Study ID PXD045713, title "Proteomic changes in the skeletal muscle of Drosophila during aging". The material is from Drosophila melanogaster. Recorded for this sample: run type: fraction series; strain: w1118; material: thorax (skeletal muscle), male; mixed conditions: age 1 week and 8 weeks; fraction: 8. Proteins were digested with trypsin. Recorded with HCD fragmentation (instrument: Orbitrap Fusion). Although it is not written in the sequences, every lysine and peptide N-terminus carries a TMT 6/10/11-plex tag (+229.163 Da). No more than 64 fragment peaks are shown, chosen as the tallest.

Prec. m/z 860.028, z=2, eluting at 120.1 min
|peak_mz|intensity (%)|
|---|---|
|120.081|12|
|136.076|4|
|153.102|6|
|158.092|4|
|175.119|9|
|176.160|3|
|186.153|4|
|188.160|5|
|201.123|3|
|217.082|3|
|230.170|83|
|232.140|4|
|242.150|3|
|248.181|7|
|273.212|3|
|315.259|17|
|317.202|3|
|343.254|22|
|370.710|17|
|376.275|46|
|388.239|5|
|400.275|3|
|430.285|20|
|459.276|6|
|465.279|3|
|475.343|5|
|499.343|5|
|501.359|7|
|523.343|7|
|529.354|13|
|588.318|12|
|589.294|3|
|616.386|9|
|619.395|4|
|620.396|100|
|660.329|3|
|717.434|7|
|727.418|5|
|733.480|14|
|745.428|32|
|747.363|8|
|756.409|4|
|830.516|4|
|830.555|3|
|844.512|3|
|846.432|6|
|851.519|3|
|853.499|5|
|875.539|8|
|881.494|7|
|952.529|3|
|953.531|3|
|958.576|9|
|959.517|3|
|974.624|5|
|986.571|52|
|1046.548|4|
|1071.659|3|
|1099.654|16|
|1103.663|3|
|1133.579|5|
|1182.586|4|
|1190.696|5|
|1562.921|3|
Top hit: ISVSELQIPFK, 0.99
Mods: only the fixed ones
Formula: C75[13C]8H137N15[15N]2O21
Backbone bonds with an ion: 9 of 10
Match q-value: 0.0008
Source protein: ALG-2 interacting protein X (ALiX, Q9VB05)
Location: 83-93
Order taken from the database: L6-Q7
Peak labels: 120.081 = imm(F), 217.082 = internal SE, 230.170 = intact tag, 242.150 = internal LQ, 315.259 = a1, 343.254 = b1, 376.275 = y1, 430.285 = b2, 501.359 = a3, 523.343 = y2, 529.354 = b3, 616.386 = b4, 620.396 = y3, 717.434 = a5, 727.418 = b5-18, 733.480 = y4, 745.428 = b5, 844.512 = y5-17, 851.519 = prec-17(2+), 958.576 = a7, 974.624 = y6, 986.571 = b7, 1071.659 = a8, 1099.654 = b8, 1103.663 = y7, 1190.696 = y8